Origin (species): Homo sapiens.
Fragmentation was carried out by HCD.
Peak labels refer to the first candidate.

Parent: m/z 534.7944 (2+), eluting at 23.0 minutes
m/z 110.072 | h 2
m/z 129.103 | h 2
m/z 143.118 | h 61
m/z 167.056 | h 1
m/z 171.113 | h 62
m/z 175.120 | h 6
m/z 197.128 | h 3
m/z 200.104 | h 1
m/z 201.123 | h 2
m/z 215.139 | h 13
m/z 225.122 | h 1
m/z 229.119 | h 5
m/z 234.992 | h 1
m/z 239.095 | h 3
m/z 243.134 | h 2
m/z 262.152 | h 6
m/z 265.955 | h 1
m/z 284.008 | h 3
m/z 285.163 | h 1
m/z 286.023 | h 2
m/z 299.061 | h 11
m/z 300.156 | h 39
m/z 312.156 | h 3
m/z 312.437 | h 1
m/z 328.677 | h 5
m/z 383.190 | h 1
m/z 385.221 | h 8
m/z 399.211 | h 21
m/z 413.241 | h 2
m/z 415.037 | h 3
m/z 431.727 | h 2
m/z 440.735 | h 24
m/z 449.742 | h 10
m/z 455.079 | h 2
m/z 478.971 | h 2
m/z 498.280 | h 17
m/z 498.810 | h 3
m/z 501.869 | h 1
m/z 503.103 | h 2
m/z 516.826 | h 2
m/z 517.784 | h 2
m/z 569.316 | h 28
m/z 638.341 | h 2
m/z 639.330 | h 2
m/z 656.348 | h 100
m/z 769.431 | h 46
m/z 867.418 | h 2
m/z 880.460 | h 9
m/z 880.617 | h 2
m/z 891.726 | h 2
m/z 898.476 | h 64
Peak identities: 175.120 y1 +R, 262.152 y2 +S, 399.211 y3 +H, 498.280 y4 +V, 569.316 y5 +A, 285.163 y5 2+, 656.348 y6 +S, 328.677 y6 2+, 769.431 y7 +I, 385.221 y7 2+, 898.476 y8 +E, 449.742 y8 2+, 171.113 b2 +AV, 300.156 b3 +E, 413.241 b4 +I, 638.341 y6-H2O, 880.460 y8-H2O, 440.735 y8-H2O 2+, 143.118 a2, 201.123 internal-IS, 215.139 internal-EI-CO, 225.122 internal-EI-H2O, 229.119 internal-VE, 243.134 internal-EI, 110.072 immonium H
Interpretation: AVEISAVHSR
Probability correct: 99%
Runners-up: none
Mods: none; Mass error: +1.8 ppm; Matched intensity: 90%; Taxon: Homo sapiens; Order taken from the database: A1-V2